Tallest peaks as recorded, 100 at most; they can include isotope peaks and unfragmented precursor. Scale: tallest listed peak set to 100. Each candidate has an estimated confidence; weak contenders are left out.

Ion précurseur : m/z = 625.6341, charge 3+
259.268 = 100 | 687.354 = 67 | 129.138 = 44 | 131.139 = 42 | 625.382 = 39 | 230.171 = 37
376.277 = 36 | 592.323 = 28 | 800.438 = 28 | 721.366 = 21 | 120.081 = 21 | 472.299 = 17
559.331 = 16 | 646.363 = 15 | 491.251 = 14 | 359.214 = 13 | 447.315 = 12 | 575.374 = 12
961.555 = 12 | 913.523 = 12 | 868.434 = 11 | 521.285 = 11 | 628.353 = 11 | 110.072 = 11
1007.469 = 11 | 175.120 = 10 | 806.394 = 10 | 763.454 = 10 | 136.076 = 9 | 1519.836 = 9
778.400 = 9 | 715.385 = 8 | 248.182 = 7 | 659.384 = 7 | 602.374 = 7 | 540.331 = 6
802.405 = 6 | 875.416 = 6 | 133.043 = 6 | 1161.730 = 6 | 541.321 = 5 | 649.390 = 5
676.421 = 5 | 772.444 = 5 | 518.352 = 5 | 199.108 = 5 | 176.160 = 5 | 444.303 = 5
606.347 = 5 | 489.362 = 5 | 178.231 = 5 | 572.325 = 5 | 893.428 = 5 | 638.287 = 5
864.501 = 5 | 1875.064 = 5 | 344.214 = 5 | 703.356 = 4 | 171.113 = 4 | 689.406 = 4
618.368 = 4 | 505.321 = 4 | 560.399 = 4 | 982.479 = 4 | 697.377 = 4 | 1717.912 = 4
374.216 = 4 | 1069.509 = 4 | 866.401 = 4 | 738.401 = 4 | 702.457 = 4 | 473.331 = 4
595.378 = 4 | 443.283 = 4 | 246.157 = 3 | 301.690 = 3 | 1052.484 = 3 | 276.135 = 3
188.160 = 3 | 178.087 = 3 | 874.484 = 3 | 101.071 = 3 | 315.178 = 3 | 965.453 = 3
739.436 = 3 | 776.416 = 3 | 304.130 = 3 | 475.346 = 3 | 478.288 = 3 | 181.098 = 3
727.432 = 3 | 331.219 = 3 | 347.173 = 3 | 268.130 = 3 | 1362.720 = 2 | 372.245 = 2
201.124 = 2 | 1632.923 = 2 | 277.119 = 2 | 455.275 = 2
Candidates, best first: {"(+229.16)-EISSC(+57.02)SNFEAFQAR": "99%"}
Bond coverage: 13 of 13
Source protein: Serine--tRNA ligase (serS, P37464)
Position in protein: 349-362
Neutral mass: 1873.880 Da
Residues whose order the peaks leave open: none
What each peak is: 175.12 (y_1), 246.16 (y_2), 374.22 (y_3), 521.29 (y_4), 592.32 (y_5), 721.37 (y_6), 868.43 (y_7), 982.48 (y_8), 1069.51 (y_9), 359.21 (b_1), 472.30 (b_2), 559.33 (b_3), 646.36 (b_4), 806.39 (b_5), 893.43 (b_6), 1007.47 (b_7), 703.36 (y_6-H2O), 965.45 (y_8-NH3), 1052.48 (y_9-NH3), 541.32 (b_3-H2O), 628.35 (b_4-H2O), 875.42 (b_6-H2O), 331.22 (a_1), 444.30 (a_2), 618.37 (a_4), 778.40 (a_5), 347.17 (int. AFQ), 101.07 (Imm-Q), 120.08 (Imm-F), 133.04 (Imm-C(cam)), 230.17 (tag ion), 129.14 (tag reporter), 131.14 (tag reporter)

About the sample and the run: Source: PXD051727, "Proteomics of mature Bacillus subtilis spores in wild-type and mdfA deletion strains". Sample species: Bacillus subtilis PY79. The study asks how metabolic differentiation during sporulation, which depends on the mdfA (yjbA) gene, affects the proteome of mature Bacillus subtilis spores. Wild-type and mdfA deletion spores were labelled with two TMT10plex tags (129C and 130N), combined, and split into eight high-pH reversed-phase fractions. The sample: strain: PY79; material: mature spores; extract: high pH reversed-phase peptide fraction; fraction: 3. Peptides were produced with trypsin as the protease. Analysis was carried out on Orbitrap Fusion.